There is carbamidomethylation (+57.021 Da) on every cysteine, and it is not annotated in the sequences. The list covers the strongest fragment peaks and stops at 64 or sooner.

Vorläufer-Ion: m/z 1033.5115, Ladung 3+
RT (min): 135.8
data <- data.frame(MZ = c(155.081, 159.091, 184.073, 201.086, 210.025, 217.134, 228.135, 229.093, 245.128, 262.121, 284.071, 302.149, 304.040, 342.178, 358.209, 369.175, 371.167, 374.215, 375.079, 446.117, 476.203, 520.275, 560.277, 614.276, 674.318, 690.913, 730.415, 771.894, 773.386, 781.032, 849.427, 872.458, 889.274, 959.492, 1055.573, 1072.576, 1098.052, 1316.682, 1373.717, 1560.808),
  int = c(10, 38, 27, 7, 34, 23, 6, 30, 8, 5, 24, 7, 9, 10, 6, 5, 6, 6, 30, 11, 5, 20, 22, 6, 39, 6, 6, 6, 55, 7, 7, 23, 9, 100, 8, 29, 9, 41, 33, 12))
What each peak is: y3 +QAR at 374.215 | y5 +GE at 560.277 | y6 +N at 674.318 | y7 +V at 773.386 | y8 +V at 872.458 | y9 +S at 959.492 | y10 +L at 1072.576 | y12 +PF at 1316.682 | y13 +G at 1373.717 | b2 +NN at 229.093 | b3 +I at 342.178 | y14-NH3^2+ at 771.894 | int GP at 155.081 | int PF-CO at 217.134 | int NI at 228.135 | int PF at 245.128 | int GPF at 302.149 | imm(W) at 159.091
Ranking:
#1 NNIDFTFEKETSLWGPFLSVVNGEQAR, probability 90%
PTMs: none | Chemical formula: C140H208N36O44 | Calculated mass: 3097.5145 Da | Error: -0.6 ppm | Share of listed intensity explained: 65% | Source protein: Transcobalamin-2 (TCO2, C0H8M3) | Species: Salmo salar | Measured neutral mass: 3097.513 Da | Order not shown by the fragments: D4-W14, P16-F17, G23-E24, Q25-R27

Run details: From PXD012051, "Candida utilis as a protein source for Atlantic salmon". Source organism: Salmo salar. Sample details: material: blood plasma. Digested with trypsin. Instrument of acquisition: Q Exactive.